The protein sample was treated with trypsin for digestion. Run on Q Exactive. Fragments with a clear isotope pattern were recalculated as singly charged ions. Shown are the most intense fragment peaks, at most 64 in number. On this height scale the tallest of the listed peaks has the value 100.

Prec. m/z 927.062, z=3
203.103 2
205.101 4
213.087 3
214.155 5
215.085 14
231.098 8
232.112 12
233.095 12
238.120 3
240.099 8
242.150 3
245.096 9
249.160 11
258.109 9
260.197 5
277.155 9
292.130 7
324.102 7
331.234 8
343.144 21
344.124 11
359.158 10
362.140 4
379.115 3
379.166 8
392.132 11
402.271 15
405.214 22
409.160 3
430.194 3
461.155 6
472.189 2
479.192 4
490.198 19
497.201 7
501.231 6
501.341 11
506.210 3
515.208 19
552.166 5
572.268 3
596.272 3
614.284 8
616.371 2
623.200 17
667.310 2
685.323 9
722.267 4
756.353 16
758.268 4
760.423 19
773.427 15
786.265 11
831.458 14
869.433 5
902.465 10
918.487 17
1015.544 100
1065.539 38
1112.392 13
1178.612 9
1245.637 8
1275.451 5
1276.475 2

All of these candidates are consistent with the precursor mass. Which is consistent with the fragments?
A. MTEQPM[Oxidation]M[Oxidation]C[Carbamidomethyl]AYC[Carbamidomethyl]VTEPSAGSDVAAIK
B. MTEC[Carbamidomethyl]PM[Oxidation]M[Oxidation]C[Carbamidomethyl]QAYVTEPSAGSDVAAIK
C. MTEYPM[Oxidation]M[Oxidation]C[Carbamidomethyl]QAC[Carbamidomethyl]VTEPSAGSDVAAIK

A, peptide MTEQPM[Oxidation]M[Oxidation]C[Carbamidomethyl]AYC[Carbamidomethyl]VTEPSAGSDVAAIK.

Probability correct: 0.99
Annotation:
* 203.103 = int TE-CO
* 205.101 = a2
* 213.087 = int TE-H2O
* 215.085 = b2-H2O
* 231.098 = int TE
* 233.095 = b2
* 240.099 = int EQ-H2O
* 242.150 = int VAA
* 245.096 = int PM[Oxidation]
* 258.109 = int EQ
* 260.197 = y2
* 324.102 = int YC[Carbamidomethyl]
* 331.234 = y3
* 344.124 = b3-H2O
* 359.158 = int TEQ
* 362.140 = b3
* 392.132 = int PM[Oxidation]M[Oxidation]
* 402.271 = y4
* 472.189 = b4-H2O
* 490.198 = b4
* 501.341 = y5
* 515.208 = int PSAGSD
* 552.166 = int PM[Oxidation]M[Oxidation]C[Carbamidomethyl]
* 616.371 = y6
* 623.200 = int PM[Oxidation]M[Oxidation]C[Carbamidomethyl]A
* 760.423 = y8
* 786.265 = int PM[Oxidation]M[Oxidation]C[Carbamidomethyl]AY
* 831.458 = y9
* 918.487 = y10
* 1015.544 = y11
* 1112.392 = b9
* 1245.637 = y13
* 1275.451 = b10